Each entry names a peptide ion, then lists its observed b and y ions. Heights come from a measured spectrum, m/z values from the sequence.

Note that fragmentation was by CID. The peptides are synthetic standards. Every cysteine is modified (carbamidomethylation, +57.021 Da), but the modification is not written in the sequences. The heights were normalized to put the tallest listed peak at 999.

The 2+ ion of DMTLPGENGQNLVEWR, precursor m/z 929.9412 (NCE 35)
pic 348.12 intensité 26 [b3]
pic 361.20 intensité 52 [y2]
pic 461.21 intensité 25 [b4]
pic 490.24 intensité 90 [y3]
pic 501.26 intensité 1 [y8²⁺]
pic 558.26 intensité 5 [b5]
pic 558.28 intensité 5 [y9²⁺]
pic 589.31 intensité 42 [y4]
pic 615.28 intensité 3 [b6]
pic 651.32 intensité 2 [y11²⁺]
pic 699.84 intensité 999 [y12²⁺]
pic 702.39 intensité 24 [y5]
pic 744.32 intensité 23 [b7]
pic 756.38 intensité 168 [y13²⁺]
pic 806.91 intensité 64 [y14²⁺]
pic 816.44 intensité 33 [y6]
pic 858.37 intensité 20 [b8]
pic 872.43 intensité 5 [y15²⁺]
pic 915.39 intensité 9 [b9]
pic 944.49 intensité 10 [y7]
pic 1001.52 intensité 37 [y8]
pic 1043.45 intensité 15 [b10]
pic 1115.56 intensité 62 [y9]
pic 1157.49 intensité 7 [b11]
pic 1244.60 intensité 10 [y10]
pic 1270.57 intensité 23 [b12]
pic 1301.62 intensité 17 [y11]
pic 1369.64 intensité 63 [b13]
pic 1398.68 intensité 393 [y12]
pic 1498.68 intensité 27 [b14]
pic 1511.76 intensité 7 [y13]
pic 1612.81 intensité 1 [y14]
pic 1684.76 intensité 20 [b15]

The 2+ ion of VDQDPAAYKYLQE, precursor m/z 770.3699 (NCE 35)
pic 215.10 intensité 1 [b2]
pic 276.12 intensité 66 [y2]
pic 343.16 intensité 55 [b3]
pic 389.20 intensité 34 [y3]
pic 422.22 intensité 12 [y6²⁺]
pic 458.19 intensité 262 [b4]
pic 493.25 intensité 28 [y8²⁺]
pic 552.27 intensité 111 [y4]
pic 555.24 intensité 58 [b5]
pic 576.27 intensité 74 [b10²⁺]
pic 599.29 intensité 90 [y10²⁺]
pic 626.28 intensité 221 [b6]
pic 632.81 intensité 500 [b11²⁺]
pic 663.32 intensité 284 [y11²⁺]
pic 680.36 intensité 505 [y5]
pic 696.84 intensité 804 [b12²⁺]
pic 697.32 intensité 999 [b7]
pic 720.84 intensité 150 [y12²⁺]
pic 843.42 intensité 393 [y6]
pic 860.38 intensité 384 [b8]
pic 914.46 intensité 151 [y7]
pic 985.50 intensité 77 [y8]
pic 988.47 intensité 95 [b9]
pic 1082.55 intensité 799 [y9]
pic 1151.54 intensité 124 [b10]
pic 1197.58 intensité 110 [y10]
pic 1264.62 intensité 713 [b11]
pic 1325.64 intensité 14 [y11]
pic 1392.68 intensité 16 [b12]

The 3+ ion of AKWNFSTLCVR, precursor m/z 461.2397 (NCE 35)
pic 175.12 intensité 153 [y1]
pic 200.14 intensité 79 [b2]
pic 217.61 intensité 96 [y3²⁺]
pic 274.15 intensité 382 [y4²⁺]
pic 274.19 intensité 382 [y2]
pic 324.17 intensité 156 [b5²⁺]
pic 324.68 intensité 366 [y5²⁺]
pic 367.68 intensité 820 [b6²⁺]
pic 368.19 intensité 820 [y6²⁺]
pic 386.22 intensité 49 [b3]
pic 418.21 intensité 456 [b7²⁺]
pic 434.22 intensité 999 [y3]
pic 474.75 intensité 393 [b8²⁺]
pic 500.26 intensité 58 [b4]
pic 547.30 intensité 621 [y4]
pic 554.77 intensité 58 [b9²⁺]
pic 591.79 intensité 121 [y9²⁺]
pic 604.30 intensité 304 [b10²⁺]
pic 647.33 intensité 97 [b5]
pic 648.35 intensité 818 [y5]
pic 655.84 intensité 23 [y10²⁺]
pic 734.36 intensité 156 [b6]
pic 735.38 intensité 277 [y6]
pic 835.41 intensité 140 [b7]
pic 948.49 intensité 24 [b8]
pic 1108.52 intensité 10 [b9]

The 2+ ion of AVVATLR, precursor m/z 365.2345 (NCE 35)
pic 171.11 intensité 390 [b2]
pic 175.12 intensité 15 [y1]
pic 270.18 intensité 137 [b3]
pic 280.18 intensité 202 [y5²⁺]
pic 288.20 intensité 27 [y2]
pic 329.72 intensité 9 [y6²⁺]
pic 341.22 intensité 63 [b4]
pic 389.25 intensité 117 [y3]
pic 442.27 intensité 21 [b5]
pic 460.29 intensité 317 [y4]
pic 555.35 intensité 9 [b6]
pic 559.36 intensité 999 [y5]
pic 658.42 intensité 2 [y6]

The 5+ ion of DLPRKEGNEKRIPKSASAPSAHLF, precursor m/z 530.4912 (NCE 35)
pic 166.09 intensité 26 [y1]
pic 204.13 intensité 1 [b5³⁺]
pic 229.12 intensité 75 [b2]
pic 266.15 intensité 1 [b7³⁺]
pic 279.17 intensité 88 [y2]
pic 287.65 intensité 1 [y5²⁺]
pic 304.16 intensité 5 [b8³⁺]
pic 305.69 intensité 1 [b5²⁺]
pic 326.17 intensité 1 [b3]
pic 336.18 intensité 999 [y6²⁺]
pic 347.18 intensité 3 [b9³⁺]
pic 370.21 intensité 16 [b6²⁺]
pic 371.70 intensité 24 [y7²⁺]
pic 372.53 intensité 7 [y11³⁺]
pic 389.88 intensité 2 [b10³⁺]
pic 398.72 intensité 5 [b7²⁺]
pic 404.88 intensité 2 [y12³⁺]
pic 415.21 intensité 2 [y8²⁺]
pic 416.23 intensité 38 [y3]
pic 441.91 intensité 14 [b11³⁺]
pic 442.58 intensité 4 [y13³⁺]
pic 450.73 intensité 17 [y9²⁺]
pic 455.74 intensité 47 [b8²⁺]
pic 479.60 intensité 72 [b12³⁺]
pic 482.27 intensité 64 [b4]
pic 487.27 intensité 113 [y4]
pic 494.25 intensité 99 [y10²⁺]
pic 511.95 intensité 18 [b13³⁺]
pic 520.26 intensité 199 [b9²⁺]
pic 537.31 intensité 145 [y15³⁺]
pic 554.65 intensité 222 [b14³⁺]
pic 558.30 intensité 19 [y11²⁺]
pic 574.30 intensité 201 [y5]
pic 580.32 intensité 12 [y16³⁺]
pic 583.66 intensité 9 [b15³⁺]
pic 584.31 intensité 632 [b10²⁺]
pic 610.37 intensité 42 [b5]
pic 618.34 intensité 9 [y17³⁺]
pic 636.35 intensité 142 [b17³⁺]
pic 637.35 intensité 66 [y18³⁺]
pic 663.36 intensité 37 [y13²⁺]
pic 671.35 intensité 560 [y6]
pic 680.36 intensité 14 [y19³⁺]
pic 718.90 intensité 18 [b12²⁺]
pic 721.39 intensité 21 [b20³⁺]
pic 739.41 intensité 95 [b6]
pic 741.41 intensité 4 [y14²⁺]
pic 742.39 intensité 24 [y7]
pic 745.07 intensité 123 [b21³⁺]
pic 767.43 intensité 4 [b13²⁺]
pic 796.43 intensité 7 [b7]
pic 805.46 intensité 2 [y15²⁺]
pic 807.44 intensité 1 [y22³⁺]
pic 828.45 intensité 1 [b23³⁺]
pic 829.42 intensité 23 [y8]
pic 831.48 intensité 11 [b14²⁺]
pic 900.46 intensité 3 [y9]
pic 910.47 intensité 7 [b8]
pic 910.51 intensité 7 [b16²⁺]
pic 927.01 intensité 1 [y17²⁺]
pic 954.03 intensité 1 [b17²⁺]
pic 987.49 intensité 6 [y10]
pic 989.55 intensité 2 [b18²⁺]
pic 1039.52 intensité 4 [b9]
pic 1081.59 intensité 1 [b20²⁺]
pic 1115.58 intensité 1 [y11]
pic 1212.64 intensité 1 [y12]

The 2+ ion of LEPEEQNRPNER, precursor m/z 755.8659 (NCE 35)
pic 243.13 intensité 7 [b2]
pic 304.16 intensité 5 [y2]
pic 340.19 intensité 1 [b3]
pic 393.20 intensité 1 [y6²⁺]
pic 418.20 intensité 5 [y3]
pic 457.23 intensité 64 [y7²⁺]
pic 469.23 intensité 5 [b4]
pic 515.26 intensité 143 [y4]
pic 521.75 intensité 158 [y8²⁺]
pic 547.27 intensité 5 [b9²⁺]
pic 586.28 intensité 7 [y9²⁺]
pic 598.27 intensité 9 [b5]
pic 634.80 intensité 999 [y10²⁺]
pic 668.81 intensité 4 [b11²⁺]
pic 671.36 intensité 11 [y5]
pic 726.33 intensité 23 [b6]
pic 785.40 intensité 5 [y6]
pic 840.37 intensité 3 [b7]
pic 913.46 intensité 8 [y7]
pic 996.47 intensité 58 [b8]
pic 1042.50 intensité 4 [y8]
pic 1093.53 intensité 4 [b9]
pic 1171.55 intensité 1 [y9]
pic 1207.57 intensité 7 [b10]
pic 1268.60 intensité 4 [y10]
pic 1336.61 intensité 63 [b11]

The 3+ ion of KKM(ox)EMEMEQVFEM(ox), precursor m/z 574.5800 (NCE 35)
pic 166.05 intensité 70 [y1]
pic 257.20 intensité 9 [b2]
pic 267.14 intensité 5 [b4²⁺]
pic 295.10 intensité 87 [y2]
pic 332.66 intensité 6 [b5²⁺]
pic 397.18 intensité 26 [b6²⁺]
pic 404.23 intensité 7 [b3]
pic 442.16 intensité 125 [y3]
pic 462.70 intensité 40 [b7²⁺]
pic 527.22 intensité 286 [b8²⁺]
pic 541.23 intensité 55 [y4]
pic 591.25 intensité 34 [b9²⁺]
pic 640.79 intensité 534 [b10²⁺]
pic 664.32 intensité 21 [b5]
pic 669.29 intensité 156 [y5]
pic 714.32 intensité 852 [b11²⁺]
pic 778.84 intensité 999 [b12²⁺]
pic 793.36 intensité 15 [b6]
pic 797.32 intensité 287 [y12²⁺]
pic 798.33 intensité 105 [y6]
pic 924.40 intensité 9 [b7]
pic 929.37 intensité 5 [y7]
pic 1053.44 intensité 22 [b8]
pic 1058.42 intensité 5 [y8]
pic 1280.57 intensité 2 [b10]
pic 1427.64 intensité 2 [b11]

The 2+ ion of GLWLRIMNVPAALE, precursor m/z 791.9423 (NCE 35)
pic 261.14 intensité 41 [y2]
pic 332.18 intensité 53 [y3]
pic 357.19 intensité 3 [b3]
pic 403.22 intensité 14 [y4]
pic 470.28 intensité 2 [b4]
pic 500.27 intensité 31 [y5]
pic 542.31 intensité 7 [b9²⁺]
pic 557.31 intensité 12 [y10²⁺]
pic 590.84 intensité 37 [b10²⁺]
pic 599.34 intensité 6 [y6]
pic 626.36 intensité 133 [b11²⁺]
pic 626.38 intensité 133 [b5]
pic 661.87 intensité 486 [b12²⁺]
pic 713.38 intensité 43 [y7]
pic 718.42 intensité 999 [b13²⁺]
pic 739.46 intensité 107 [b6]
pic 763.43 intensité 152 [y13²⁺]
pic 844.42 intensité 21 [y8]
pic 870.50 intensité 23 [b7]
pic 957.51 intensité 19 [y9]
pic 984.54 intensité 21 [b8]
pic 1083.61 intensité 11 [b9]
pic 1113.61 intensité 42 [y10]
pic 1180.67 intensité 7 [b10]
pic 1226.69 intensité 19 [y11]
pic 1251.70 intensité 170 [b11]
pic 1322.74 intensité 115 [b12]
pic 1412.77 intensité 1 [y12]
pic 1435.82 intensité 24 [b13]
pic 1525.86 intensité 2 [y13]